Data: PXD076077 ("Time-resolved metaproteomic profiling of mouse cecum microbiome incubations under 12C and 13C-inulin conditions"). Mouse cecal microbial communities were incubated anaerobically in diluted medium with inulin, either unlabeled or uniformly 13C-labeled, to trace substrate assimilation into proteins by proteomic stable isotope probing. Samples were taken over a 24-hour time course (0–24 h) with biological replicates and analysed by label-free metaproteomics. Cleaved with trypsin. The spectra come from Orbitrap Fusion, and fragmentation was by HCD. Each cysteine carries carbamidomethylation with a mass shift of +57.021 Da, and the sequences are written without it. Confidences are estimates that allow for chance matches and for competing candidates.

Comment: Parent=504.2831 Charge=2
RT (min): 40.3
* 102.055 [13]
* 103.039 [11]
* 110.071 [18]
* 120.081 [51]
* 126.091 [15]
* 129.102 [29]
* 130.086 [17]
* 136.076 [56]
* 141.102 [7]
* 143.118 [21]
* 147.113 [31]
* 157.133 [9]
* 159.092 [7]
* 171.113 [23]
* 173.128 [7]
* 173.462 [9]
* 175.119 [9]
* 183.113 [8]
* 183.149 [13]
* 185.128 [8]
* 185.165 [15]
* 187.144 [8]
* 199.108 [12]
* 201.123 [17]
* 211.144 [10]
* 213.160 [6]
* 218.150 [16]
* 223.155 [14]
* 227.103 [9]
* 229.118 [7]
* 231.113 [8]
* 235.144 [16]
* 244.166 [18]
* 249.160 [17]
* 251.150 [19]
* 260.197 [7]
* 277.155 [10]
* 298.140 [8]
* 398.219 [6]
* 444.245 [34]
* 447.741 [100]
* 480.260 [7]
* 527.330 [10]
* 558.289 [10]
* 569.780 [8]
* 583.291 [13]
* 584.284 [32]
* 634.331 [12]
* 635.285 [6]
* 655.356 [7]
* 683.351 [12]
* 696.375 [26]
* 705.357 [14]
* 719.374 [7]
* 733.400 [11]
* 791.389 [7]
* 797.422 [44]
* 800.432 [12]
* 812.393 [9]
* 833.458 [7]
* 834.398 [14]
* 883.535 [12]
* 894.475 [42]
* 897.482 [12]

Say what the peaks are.
147.113 -> y1+ | 260.197 -> y2+ | 583.291 -> y4+ | 696.375 -> y5+ | 797.422 -> y6+ | 894.475 -> y7+ | 447.741 -> y7++ | 211.144 -> b2+ | 129.102 -> y1-H2O+ | 130.086 -> y1-NH3+ | 183.149 -> a2+ | 635.285 -> internal PTLCY | 136.076 -> imm Y

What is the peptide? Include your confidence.
IPTLCYLK
Reliability: firm

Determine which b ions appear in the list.
b2.

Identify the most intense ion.
m/z 447.741 corresponds to y7++, i.e. the last 7 residues (PTLCYLK), charge 2+.

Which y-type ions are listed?
y1, y2, y4, y5, y6 and y7.

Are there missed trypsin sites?
Missed sites: 0.